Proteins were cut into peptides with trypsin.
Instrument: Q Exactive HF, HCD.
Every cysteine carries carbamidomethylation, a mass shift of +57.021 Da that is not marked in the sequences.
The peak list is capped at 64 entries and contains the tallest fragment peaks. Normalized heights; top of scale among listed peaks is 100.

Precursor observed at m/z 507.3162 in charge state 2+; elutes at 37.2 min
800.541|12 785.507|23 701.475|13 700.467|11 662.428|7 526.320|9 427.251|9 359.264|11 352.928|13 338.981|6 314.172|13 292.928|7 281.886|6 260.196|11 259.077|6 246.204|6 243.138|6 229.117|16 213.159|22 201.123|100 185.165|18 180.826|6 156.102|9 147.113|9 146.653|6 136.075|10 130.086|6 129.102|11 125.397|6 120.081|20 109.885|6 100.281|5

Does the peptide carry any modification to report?
None.

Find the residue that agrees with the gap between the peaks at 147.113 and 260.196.
The spacing of 113.083 matches leucine or isoleucine (L/I), whose residue mass is 113.084.

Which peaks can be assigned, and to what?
[(129.102, "y1-H2O"), (130.086, "y1-NH3"), (147.113, "y1"), (185.165, "internal IV-CO"), (201.123, "a2"), (213.159, "internal IV"), (229.117, "b2"), (260.196, "y2"), (314.172, "internal IAE"), (359.264, "y3"), (427.251, "internal IAEL"), (785.507, "y7")]

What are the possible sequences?
DIAELIVIK (confidence 95%)

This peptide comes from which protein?
Large ribosomal subunit protein uL10-like insertion domain-containing protein (H312_01363, A0A059F278), residues 53 to 61.

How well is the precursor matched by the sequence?
The calculated m/z is 507.3157, so the error is +1.0 ppm.